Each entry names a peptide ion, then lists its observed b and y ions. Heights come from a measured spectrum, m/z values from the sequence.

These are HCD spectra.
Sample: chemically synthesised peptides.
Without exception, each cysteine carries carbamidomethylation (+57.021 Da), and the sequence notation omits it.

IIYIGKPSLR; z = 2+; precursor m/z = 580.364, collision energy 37
175.12;2800 [y(1)] 227.18;4399 [b(2)] 288.20;200 [y(2)] 300.70;100 [y(5)^2] 329.21;300 [y(6)^2]
375.24;200 [y(3)] 385.75;900 [y(7)^2] 390.24;1300 [b(3)] 467.28;1500 [y(8)^2] 472.29;4799 [y(4)]
523.82;400 [y(9)^2] 600.38;900 [y(5)] 657.40;9999 [y(6)] 770.49;4699 [y(7)] 933.55;9398 [y(8)]
1046.64;600 [y(9)]

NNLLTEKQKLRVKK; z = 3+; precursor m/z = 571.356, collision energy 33
147.11;5712 [y(1)] 229.09;6430 [b(2)] 342.18;3571 [b(3)] 514.36;714 [y(8)^2] 578.88;714 [y(9)^2]
629.40;5712 [y(10)^2] 685.95;9999 [y(11)^2] 742.49;5712 [y(12)^2] 783.48;1428 [b(13)^2] 799.51;1428 [y(13)^2]

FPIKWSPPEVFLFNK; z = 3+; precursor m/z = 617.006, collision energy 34
147.11;2099 [y(1)] 245.13;4099 [b(2)] 261.16;9999 [y(2)] 334.69;400 [y(5)^2] 358.21;1200 [b(3)]
380.21;500 [b(6)^2] 384.23;100 [y(6)^2] 408.22;9301 [y(3)] 428.74;3000 [b(7)^2] 477.27;1200 [b(8)^2]
486.31;1100 [b(4)] 497.27;2400 [y(8)^2] 521.31;6801 [y(4)] 541.79;1800 [b(9)^2] 545.80;6601 [y(9)^2]
591.32;1200 [b(10)^2] 664.86;400 [b(11)^2] 668.38;9901 [y(5)] 672.39;900 [b(5)] 721.40;100 [b(12)^2]
746.40;800 [y(12)^2] 759.42;5400 [b(6)] 767.45;5600 [y(6)] 802.95;300 [y(13)^2] 851.47;300 [y(14)^2]
856.47;1000 [b(7)] 896.49;3200 [y(7)] 953.52;100 [b(8)] 993.54;7402 [y(8)] 1082.57;2199 [b(9)]
1090.59;2700 [y(9)] 1177.63;1100 [y(10)] 1181.64;800 [b(10)] 1328.70;100 [b(11)] 1363.70;700 [y(11)]

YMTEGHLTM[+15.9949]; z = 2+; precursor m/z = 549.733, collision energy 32
166.05;5000 [y(1)] 295.11;2700 [b(2)] 380.18;1100 [y(3)] 396.16;500 [b(3)] 402.68;300 [y(7)^2]
517.24;1500 [y(4)] 574.27;3200 [y(5)] 703.31;1999 [y(6)] 719.28;500 [b(6)] 804.36;9999 [y(7)]
832.37;300 [b(7)] 933.41;300 [b(8)] 935.40;2099 [y(8)]

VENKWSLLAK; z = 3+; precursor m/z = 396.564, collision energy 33
147.11;9999 [y(1)] 218.15;7402 [y(2)] 229.12;1700 [b(2)] 331.23;4099 [y(3)] 423.27;1100 [y(7)^2]
429.23;600 [b(7)^2] 444.32;1800 [y(4)] 480.29;600 [y(8)^2] 485.77;300 [b(8)^2] 531.35;4799 [y(5)]
544.81;300 [y(9)^2] 657.34;300 [b(5)] 717.43;5600 [y(6)] 845.52;1200 [y(7)]

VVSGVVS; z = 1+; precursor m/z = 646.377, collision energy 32
199.14;2500 [b(2)] 205.12;1400 [y(2)] 286.18;700 [b(3)] 343.20;9999 [b(4)] 361.21;100 [y(4)]
442.27;4599 [b(5)] 448.24;300 [y(5)] 541.33;500 [b(6)]

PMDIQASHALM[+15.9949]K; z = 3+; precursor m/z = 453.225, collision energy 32
147.11;6699 [y(1)] 229.10;4099 [b(2)] 294.15;5000 [y(2)] 308.17;2600 [y(5)^2] 344.13;9701 [b(3)]
351.68;2099 [y(6)^2] 407.23;3601 [y(3)] 440.70;3501 [b(8)^2] 451.23;2800 [y(8)^2] 457.21;4199 [b(4)]
476.22;6401 [b(9)^2] 478.27;6699 [y(4)] 507.77;4799 [y(9)^2] 532.76;700 [b(10)^2] 565.29;5297 [y(10)^2]
585.27;3000 [b(5)] 615.33;5000 [y(5)] 630.81;5400 [y(11)^2] 656.31;1800 [b(6)] 702.36;5200 [y(6)]
743.34;500 [b(7)] 773.40;9999 [y(7)] 901.46;5000 [y(8)] 1014.54;700 [y(9)] 1129.57;500 [y(10)]

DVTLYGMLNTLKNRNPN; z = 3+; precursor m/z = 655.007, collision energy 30
133.06;1000 [y(1)] 215.10;2300 [b(2)] 230.11;1200 [y(2)] 316.15;2199 [b(3)] 344.16;200 [y(3)]
429.23;400 [b(4)] 500.26;300 [y(4)] 535.79;400 [y(9)^2] 592.33;800 [y(10)^2] 614.30;800 [y(5)]
657.85;800 [y(11)^2] 686.36;5600 [y(12)^2] 742.40;800 [y(6)] 767.89;9999 [y(13)^2] 824.44;2700 [y(14)^2]
855.48;400 [y(7)] 867.45;400 [b(15)^2] 874.96;5000 [y(15)^2] 915.98;400 [b(16)^2] 956.53;300 [y(8)]
1070.57;500 [y(9)] 1183.65;200 [y(10)]

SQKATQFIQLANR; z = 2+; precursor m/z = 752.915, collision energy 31
175.12;1200 [y(1)] 216.10;5200 [b(2)] 289.16;1000 [y(2)] 344.19;1400 [b(3)] 360.20;2099 [y(3)]
415.23;4899 [b(4)] 473.28;1800 [y(4)] 516.28;1400 [b(5)] 601.34;3300 [y(5)] 644.34;900 [b(6)]
645.37;8398 [y(11)^2] 709.40;400 [y(12)^2] 714.43;3999 [y(6)] 791.40;500 [b(7)] 861.49;5297 [y(7)]
904.49;500 [b(8)] 989.55;4099 [y(8)] 1032.55;400 [b(9)] 1090.60;8798 [y(9)] 1145.63;500 [b(10)]
1161.64;9999 [y(10)] 1289.73;2500 [y(11)] 1330.71;200 [b(12)]

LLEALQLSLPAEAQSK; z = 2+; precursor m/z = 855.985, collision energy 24
147.11;100 [y(1)] 227.18;1899 [b(2)] 234.14;700 [y(2)] 356.22;1400 [b(3)] 362.20;600 [y(3)]
427.26;3798 [b(4)] 433.24;1100 [y(4)] 540.34;2500 [b(5)] 562.28;400 [y(5)] 586.32;200 [y(11)^2]
633.32;200 [y(6)] 642.86;100 [y(12)^2] 668.40;2800 [b(6)] 730.37;9999 [y(7)] 742.90;400 [y(14)^2]
781.48;2400 [b(7)] 843.46;3000 [y(8)] 868.51;1000 [b(8)] 930.49;7499 [y(9)] 981.60;600 [b(9)]
1043.57;4399 [y(10)] 1171.63;3200 [y(11)] 1284.72;1100 [y(12)] 1355.75;700 [y(13)] 1484.80;300 [y(14)]